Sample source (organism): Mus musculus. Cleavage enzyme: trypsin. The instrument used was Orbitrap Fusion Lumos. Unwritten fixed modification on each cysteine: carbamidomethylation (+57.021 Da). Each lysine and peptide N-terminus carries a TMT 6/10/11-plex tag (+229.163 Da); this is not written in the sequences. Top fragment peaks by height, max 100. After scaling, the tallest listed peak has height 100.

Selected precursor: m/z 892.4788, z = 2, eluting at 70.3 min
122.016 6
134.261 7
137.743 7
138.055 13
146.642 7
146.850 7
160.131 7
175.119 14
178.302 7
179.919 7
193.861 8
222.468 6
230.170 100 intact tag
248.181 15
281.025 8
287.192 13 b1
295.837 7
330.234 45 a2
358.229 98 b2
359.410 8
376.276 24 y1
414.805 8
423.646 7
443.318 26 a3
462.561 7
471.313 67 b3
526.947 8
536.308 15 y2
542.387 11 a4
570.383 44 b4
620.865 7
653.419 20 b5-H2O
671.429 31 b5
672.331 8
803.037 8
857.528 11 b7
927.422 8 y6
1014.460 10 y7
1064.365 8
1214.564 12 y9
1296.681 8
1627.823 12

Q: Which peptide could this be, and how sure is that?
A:
* GAIVTVSSGSCCK [0.99]

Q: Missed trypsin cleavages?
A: It has none.

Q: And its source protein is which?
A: Inactive hydroxysteroid dehydrogenase-like protein 1 (Hsdl1, Q8BTX9), residues 198 to 210.

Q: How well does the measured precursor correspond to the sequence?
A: The mass error is +3.2 ppm, as the calculated m/z is 892.4760.